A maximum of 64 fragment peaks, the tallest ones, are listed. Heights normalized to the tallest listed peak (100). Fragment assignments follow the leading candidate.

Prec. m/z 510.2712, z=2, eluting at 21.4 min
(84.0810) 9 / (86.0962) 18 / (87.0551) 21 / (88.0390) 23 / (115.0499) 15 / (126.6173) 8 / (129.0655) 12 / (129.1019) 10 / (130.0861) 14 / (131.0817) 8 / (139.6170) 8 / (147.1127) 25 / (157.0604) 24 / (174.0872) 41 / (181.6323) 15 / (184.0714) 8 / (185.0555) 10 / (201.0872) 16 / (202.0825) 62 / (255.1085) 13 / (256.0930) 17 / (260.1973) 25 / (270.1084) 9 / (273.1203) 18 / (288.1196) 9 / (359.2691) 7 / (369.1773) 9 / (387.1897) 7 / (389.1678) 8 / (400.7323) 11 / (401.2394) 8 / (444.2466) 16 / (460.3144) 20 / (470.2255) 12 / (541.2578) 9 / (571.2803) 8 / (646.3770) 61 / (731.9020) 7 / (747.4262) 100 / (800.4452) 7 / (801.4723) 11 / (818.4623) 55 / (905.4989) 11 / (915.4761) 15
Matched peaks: 84.0810: imm. K-NH3; 86.0962: imm. L/I; 87.0551: a1; 129.1019: y1-H2O; 130.0861: y1-NH3; 147.1127: y1; 174.0872: a2; 184.0714: b2-H2O; 185.0555: b2-NH3; 202.0825: b2; 255.1085: b3-H2O; 256.0930: b3-NH3; 260.1973: y2; 270.1084: int(TGE-H2O); 273.1203: b3; 288.1196: int(TGE); 359.2691: y3; 387.1897: int(GETV); 389.1678: int(TGET); 400.7323: y8-H2O(2+); 444.2466: y9-H2O(2+); 460.3144: y4; 646.3770: y6; 747.4262: y7; 800.4452: y8-H2O; 818.4623: y8; 905.4989: y9
Putative peptide: NSATGETVIK
Est. probability: 99%
Also possible: none close
Modifications: none | Calculated mass: 1018.5295 Da | Intensity explained: 75% | Bond coverage: 8 of 9 | Species: Arabidopsis thaliana | Measured neutral mass: 1018.528 Da | Order not shown by the fragments: G5-E6

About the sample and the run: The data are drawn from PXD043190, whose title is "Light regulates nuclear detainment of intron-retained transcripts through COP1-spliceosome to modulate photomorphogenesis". Sample origin: Arabidopsis thaliana. Sample details: genotype: DCS3 overexpression (HA tag); treatment: immunoprecipitation bait DCS3 (HA tag). The proteins were cleaved with trypsin. Recorded with HCD fragmentation (instrument: Orbitrap Fusion).